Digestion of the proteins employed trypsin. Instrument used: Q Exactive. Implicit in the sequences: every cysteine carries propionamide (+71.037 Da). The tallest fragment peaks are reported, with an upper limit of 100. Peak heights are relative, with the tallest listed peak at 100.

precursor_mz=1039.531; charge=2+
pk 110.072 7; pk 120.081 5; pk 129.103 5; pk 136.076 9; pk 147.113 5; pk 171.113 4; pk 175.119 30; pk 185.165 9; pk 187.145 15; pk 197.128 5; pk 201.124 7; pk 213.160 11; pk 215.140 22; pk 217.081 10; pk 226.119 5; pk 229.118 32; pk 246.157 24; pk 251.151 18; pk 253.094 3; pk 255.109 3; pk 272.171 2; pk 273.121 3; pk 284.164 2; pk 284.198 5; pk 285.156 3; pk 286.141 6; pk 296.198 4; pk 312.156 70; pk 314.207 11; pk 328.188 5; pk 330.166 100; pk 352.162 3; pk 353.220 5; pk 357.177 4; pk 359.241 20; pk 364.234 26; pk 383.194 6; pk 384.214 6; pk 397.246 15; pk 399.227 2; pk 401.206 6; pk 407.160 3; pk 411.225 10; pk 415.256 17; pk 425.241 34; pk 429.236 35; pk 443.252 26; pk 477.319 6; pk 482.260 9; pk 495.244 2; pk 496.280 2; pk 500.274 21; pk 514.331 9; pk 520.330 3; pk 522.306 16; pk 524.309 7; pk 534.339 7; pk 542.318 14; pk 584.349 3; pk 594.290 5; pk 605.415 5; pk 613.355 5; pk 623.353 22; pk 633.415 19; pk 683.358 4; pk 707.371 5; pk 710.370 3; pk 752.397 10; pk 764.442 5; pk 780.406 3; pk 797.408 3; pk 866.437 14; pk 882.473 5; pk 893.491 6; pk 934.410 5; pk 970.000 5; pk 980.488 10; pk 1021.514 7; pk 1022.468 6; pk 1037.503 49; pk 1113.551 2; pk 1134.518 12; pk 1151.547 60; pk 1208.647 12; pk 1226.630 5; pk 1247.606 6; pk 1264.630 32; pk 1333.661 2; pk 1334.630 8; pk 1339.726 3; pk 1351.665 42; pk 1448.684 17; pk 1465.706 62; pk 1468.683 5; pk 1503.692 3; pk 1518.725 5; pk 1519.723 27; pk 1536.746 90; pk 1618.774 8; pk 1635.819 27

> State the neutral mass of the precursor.
The value is 2077.047 Da, the product of (m/z − 1.00728) and 2.

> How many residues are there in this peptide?
19 amino acid residues.

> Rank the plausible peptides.
IDTLVANSLNGNNETYLAR - confident

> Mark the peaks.
175.119	y1
246.157	y2
359.241	y3
522.306	y4
623.353	y5
752.397	y6
866.437	y7
980.488	y8
1037.503	y9
1151.547	y10
1264.630	y11
1351.665	y12
1465.706	y13
1536.746	y14
1635.819	y15
229.118	b2
330.166	b3
443.252	b4
542.318	b5
613.355	b6
1134.518	y10-NH3
1247.606	y11-NH3
1333.661	y12-H2O
1334.630	y12-NH3
1448.684	y13-NH3
1518.725	y14-H2O
1519.723	y14-NH3
1618.774	y15-NH3
312.156	b3-H2O
425.241	b4-H2O
524.309	b5-H2O
710.370	b7-NH3
797.408	b8-NH3
201.124	a2
415.256	a4
171.113	internal-VA
185.165	internal-LV-CO
187.145	internal-TL-CO
197.128	internal-TL-H2O
213.160	internal-LV
215.140	internal-TL
217.081	internal-DT
255.109	internal-ANS-H2O
273.121	internal-ANS
284.198	internal-LVA
285.156	internal-VAN
296.198	internal-TLV-H2O
314.207	internal-TLV
429.236	internal-DTLV
136.076	immonium Y

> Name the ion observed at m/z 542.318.
You are looking at b5 at m/z 542.318, which corresponds to the first 5 residues (IDTLV), charge 1+.

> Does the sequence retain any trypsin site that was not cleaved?
Missed cleavages: none.